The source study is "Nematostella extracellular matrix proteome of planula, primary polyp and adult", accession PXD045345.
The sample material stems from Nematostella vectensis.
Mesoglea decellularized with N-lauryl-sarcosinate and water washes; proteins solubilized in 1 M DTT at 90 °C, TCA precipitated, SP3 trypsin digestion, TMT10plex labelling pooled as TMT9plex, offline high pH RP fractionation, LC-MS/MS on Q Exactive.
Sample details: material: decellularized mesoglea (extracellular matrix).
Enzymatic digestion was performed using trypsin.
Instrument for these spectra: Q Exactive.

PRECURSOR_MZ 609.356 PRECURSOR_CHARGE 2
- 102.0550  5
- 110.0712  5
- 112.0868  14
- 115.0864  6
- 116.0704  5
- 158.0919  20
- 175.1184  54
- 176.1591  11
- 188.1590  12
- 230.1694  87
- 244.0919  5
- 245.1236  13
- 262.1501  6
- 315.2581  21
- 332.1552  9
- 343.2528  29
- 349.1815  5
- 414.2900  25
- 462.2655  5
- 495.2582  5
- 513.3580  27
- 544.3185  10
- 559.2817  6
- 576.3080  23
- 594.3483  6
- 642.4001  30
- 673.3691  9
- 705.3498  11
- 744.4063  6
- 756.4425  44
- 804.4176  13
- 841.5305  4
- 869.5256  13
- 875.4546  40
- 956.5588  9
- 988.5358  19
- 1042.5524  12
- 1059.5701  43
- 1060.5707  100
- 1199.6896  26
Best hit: [TMT6plex]-LAVENLSSR
Confidence: 99%
PTMs: a TMT 6/10/11-plex tag on the N-terminus
Chemical formula: C49[13C]4H93N14[15N]O17
Calculated monoisotopic mass: 1216.6978 Da
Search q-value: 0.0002
From protein: RRM domain-containing protein (NEMVEDRAFT_v1g230980, A7SV28)
Species: Nematostella vectensis
Order not fixed by the main ion series: none
Peak assignments:
- 175.1184: y(1)
- 262.1501: y(2)
- 349.1815: y(3)
- 462.2655: y(4)
- 576.3080: y(5)
- 705.3498: y(6)
- 804.4176: y(7)
- 875.4546: y(8)
- 343.2528: b(1)
- 414.2900: b(2)
- 513.3580: b(3)
- 642.4001: b(4)
- 756.4425: b(5)
- 869.5256: b(6)
- 956.5588: b(7)
- 158.0919: y(1)-NH3
- 245.1236: y(2)-NH3
- 332.1552: y(3)-NH3
- 559.2817: y(5)-NH3
- 315.2581: a(1)
- 841.5305: a(6)
- 244.0919: EN internal
- 102.0550: Imm-E
- 112.0868: Imm-R-NH3
- 230.1694: intact tag